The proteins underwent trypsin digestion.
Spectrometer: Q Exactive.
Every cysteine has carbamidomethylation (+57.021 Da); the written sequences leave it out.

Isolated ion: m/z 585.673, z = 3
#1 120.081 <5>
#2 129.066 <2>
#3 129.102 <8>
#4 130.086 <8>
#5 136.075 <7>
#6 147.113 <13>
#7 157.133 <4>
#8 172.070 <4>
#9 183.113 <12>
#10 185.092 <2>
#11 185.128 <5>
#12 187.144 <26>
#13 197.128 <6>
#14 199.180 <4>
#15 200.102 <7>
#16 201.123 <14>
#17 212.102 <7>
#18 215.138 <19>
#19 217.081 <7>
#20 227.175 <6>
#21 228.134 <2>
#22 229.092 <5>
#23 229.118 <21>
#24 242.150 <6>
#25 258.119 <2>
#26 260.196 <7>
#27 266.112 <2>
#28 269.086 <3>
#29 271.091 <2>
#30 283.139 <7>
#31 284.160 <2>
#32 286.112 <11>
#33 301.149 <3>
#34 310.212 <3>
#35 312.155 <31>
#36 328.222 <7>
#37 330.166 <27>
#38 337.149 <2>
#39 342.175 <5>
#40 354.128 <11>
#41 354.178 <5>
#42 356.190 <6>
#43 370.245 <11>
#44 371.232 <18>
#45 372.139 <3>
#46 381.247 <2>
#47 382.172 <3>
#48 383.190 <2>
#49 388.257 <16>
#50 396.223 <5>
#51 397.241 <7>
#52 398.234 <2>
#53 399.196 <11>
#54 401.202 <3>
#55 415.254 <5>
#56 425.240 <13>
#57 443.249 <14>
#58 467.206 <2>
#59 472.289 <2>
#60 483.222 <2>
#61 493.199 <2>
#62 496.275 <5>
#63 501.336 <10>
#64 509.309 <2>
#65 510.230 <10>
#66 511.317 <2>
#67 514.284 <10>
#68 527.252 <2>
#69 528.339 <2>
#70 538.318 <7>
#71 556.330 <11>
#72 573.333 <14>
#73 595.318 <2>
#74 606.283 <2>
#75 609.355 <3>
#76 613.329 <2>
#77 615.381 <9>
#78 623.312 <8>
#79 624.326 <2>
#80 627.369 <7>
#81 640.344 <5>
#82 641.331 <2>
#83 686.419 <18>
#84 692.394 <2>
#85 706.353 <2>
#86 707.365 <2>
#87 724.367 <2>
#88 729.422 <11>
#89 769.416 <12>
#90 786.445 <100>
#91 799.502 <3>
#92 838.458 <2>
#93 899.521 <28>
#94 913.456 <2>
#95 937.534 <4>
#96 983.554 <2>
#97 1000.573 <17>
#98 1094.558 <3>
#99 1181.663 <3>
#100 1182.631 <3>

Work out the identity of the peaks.
y7+ 786.45
b3-H2O+ 312.16
y8+ 899.52
b3+ 330.17
internal TL-CO 187.14
b2+ 229.12
internal TL 215.14
y3-NH3+ 371.23
y9+ 1000.57
y3+ 388.26
b4+ 443.25
a2+ 201.12
y1+ 147.11
b4-H2O+ 425.24
y7-NH3+ 769.42
y6+ 729.42
internal LGNN 399.20
b5+ 556.33
y3-H2O+ 370.25
internal GNN 286.11
y4+ 501.34
y5+ 615.38
y1-NH3+ 130.09
y1-H2O+ 129.10
internal AQT-H2O 283.14
b6+ 627.37
internal AQ 200.10
y2+ 260.20
internal TLL 328.22
internal DT 217.08
b5-H2O+ 538.32
internal LL 227.18
internal TL-H2O 197.13
internal NIQ 356.19
internal IQ 242.15
internal NNI 342.18
a4+ 415.25
internal LA 185.13
internal NN 229.09
internal LL-CO 199.18
internal LA-CO 157.13
internal GN 172.07
y11-H2O+ 1181.66
internal AQT 301.15
internal TLL-H2O 310.21
b6-H2O+ 609.36
a5+ 528.34
b8-H2O+ 838.46
internal NI 228.13
y9-NH3+ 983.55

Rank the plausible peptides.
{"LDTLLAQTLGNNIQIK": "very high, 99%"}

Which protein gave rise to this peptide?
Uncharacterized protein LOC725439 (LOC725439, A0A7M7IGK5), residues 13 to 28.

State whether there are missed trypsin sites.
No missed cleavages.